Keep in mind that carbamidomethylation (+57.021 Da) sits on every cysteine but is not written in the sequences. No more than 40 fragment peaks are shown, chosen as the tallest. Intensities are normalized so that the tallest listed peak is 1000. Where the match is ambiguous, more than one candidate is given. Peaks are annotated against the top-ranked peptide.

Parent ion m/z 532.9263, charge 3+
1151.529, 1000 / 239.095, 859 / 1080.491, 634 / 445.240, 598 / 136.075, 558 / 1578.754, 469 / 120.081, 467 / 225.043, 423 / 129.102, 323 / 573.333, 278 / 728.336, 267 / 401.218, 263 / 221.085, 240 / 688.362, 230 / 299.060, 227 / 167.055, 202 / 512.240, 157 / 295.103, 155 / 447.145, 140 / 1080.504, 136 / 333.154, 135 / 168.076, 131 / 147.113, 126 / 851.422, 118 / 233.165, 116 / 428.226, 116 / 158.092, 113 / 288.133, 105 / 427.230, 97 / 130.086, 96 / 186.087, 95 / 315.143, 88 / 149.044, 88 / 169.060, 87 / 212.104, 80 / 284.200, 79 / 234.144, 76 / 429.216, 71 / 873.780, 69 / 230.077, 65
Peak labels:
147.11  y1 +K
234.14  y2 +S
445.24  y4 +PN
573.33  y5 +K
688.36  y6 +D
851.42  y7 +Y
512.24  y9^2 +GD
1080.49  y10 +G
1151.53  y11 +A
186.09  b2 +QG
333.15  b3 +F
129.10  y1-H2O
130.09  y1-NH3
427.23  y4-H2O
168.08  b2-H2O
169.06  b2-NH3
315.14  b3-H2O
428.23  b4-H2O
429.22  b4-NH3
728.34  b8-H2O
158.09  a2
212.10  internal PN
230.08  internal GGD
120.08  imm. F
136.08  imm. Y
Shortlist:
* QGFIAGGDYDKPNSK | 99%
Chemical formula: C70H105N19O24; Calculated monoisotopic mass: 1595.7580 Da; Mass error: -0.6 ppm; Backbone bonds with an ion: 11 of 14; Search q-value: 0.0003; Protein match: Oxidoreductase (SAMN05444388_102333, A0A1M5J1H7); Neutral mass: 1595.757 Da; Order not fixed by the main ion series: Q1-G2, G7-D8, P12-N13

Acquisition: Sample organism: Flavobacterium johnsoniae. The sample: strain: CJ1827 (streptomycin-resistant derivative of ATCC 17061); material: cell lysate; medium: Casitone Yeast Extract (CYE); extract: anti-GFP co-immunoprecipitation after DSSO cross-linking. Enzyme: trypsin. MS instrument: Q Exactive Plus. The software merged each recognised isotope cluster into one peak at charge 1.